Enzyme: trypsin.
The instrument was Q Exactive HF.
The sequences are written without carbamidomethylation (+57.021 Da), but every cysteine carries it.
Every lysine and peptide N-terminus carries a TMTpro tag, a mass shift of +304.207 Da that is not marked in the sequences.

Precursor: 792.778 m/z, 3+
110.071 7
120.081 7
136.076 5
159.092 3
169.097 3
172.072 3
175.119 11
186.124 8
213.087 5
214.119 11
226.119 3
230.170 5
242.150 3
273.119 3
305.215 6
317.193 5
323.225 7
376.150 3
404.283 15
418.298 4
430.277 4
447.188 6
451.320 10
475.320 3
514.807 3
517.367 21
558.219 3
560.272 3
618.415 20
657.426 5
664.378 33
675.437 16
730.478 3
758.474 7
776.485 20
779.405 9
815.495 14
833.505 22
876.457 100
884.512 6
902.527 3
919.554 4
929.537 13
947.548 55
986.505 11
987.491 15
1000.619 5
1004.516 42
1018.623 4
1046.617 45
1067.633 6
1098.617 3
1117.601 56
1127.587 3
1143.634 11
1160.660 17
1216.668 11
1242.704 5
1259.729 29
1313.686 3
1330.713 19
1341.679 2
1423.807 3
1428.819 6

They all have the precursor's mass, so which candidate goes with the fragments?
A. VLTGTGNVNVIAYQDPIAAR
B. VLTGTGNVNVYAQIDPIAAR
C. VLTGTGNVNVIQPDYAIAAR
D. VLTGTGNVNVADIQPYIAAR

C. Matched b and y ions by option: 17 for A, 16 for B, 20 for C and 16 for D.

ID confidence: 0.99
Annotation: y1 at 175.119, y3 at 317.193, y4 at 430.277, y6 at 664.378, y7 at 779.405, y8 at 876.457, y9 at 1004.516, y10 at 1117.601, y11 at 1216.668, y12 at 1330.713, b1 at 404.283, b2 at 517.367, b3 at 618.415, b4 at 675.437, b5 at 776.485, b6 at 833.505, b7 at 947.548, b8 at 1046.617, b9 at 1160.660, b10 at 1259.729, y9-H2O at 986.505, y9-NH3 at 987.491, y12-NH3 at 1313.686, b4-H2O at 657.426, b5-H2O at 758.474, b6-H2O at 815.495, b7-H2O at 929.537, b9-NH3 at 1143.634, b10-NH3 at 1242.704, a7 at 919.554, a8 at 1018.623, int. GN at 172.072, int. NV-CO at 186.124, int. PD at 213.087, int. NV at 214.119, int. QP at 226.119, int. IQ at 242.150, int. TGN at 273.119, int. PDY at 376.150, int. PDYA at 447.188, int. PDYAI at 560.272, immonium Y at 136.076, whole tag at 305.215